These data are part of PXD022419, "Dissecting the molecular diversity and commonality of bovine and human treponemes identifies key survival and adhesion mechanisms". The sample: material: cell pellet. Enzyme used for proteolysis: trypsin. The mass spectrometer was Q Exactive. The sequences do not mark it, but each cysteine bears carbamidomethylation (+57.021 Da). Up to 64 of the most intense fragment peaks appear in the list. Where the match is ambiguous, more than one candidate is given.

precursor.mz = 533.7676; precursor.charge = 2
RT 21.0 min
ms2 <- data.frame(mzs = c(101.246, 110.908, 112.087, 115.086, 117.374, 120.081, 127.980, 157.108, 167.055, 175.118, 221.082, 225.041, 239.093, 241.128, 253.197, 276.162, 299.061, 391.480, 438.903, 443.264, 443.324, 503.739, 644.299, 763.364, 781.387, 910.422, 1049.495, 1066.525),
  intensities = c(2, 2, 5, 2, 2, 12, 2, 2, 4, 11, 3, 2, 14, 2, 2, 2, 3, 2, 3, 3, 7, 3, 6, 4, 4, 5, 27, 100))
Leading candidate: REETQFTR
Posterior probability: 99%
Elemental formula: C44H71N15O16
Precursor error: +0.3 ppm
Backbone bonds with an ion: 5 of 7
Protein: Chaperone protein ClpB (clpB, A0AA87TF51)
Position in protein: 484-491
Residues whose order the peaks leave open: E3-Q5
Fragment matches: immonium R-17 = 112.087 | immonium F = 120.081 | y1-18 = 157.108 | y1 = 175.118 | y2 = 276.162 | b5 = 644.299 | y6-18 = 763.364 | y6 = 781.387 | y7 = 910.422 | precursor = 1066.525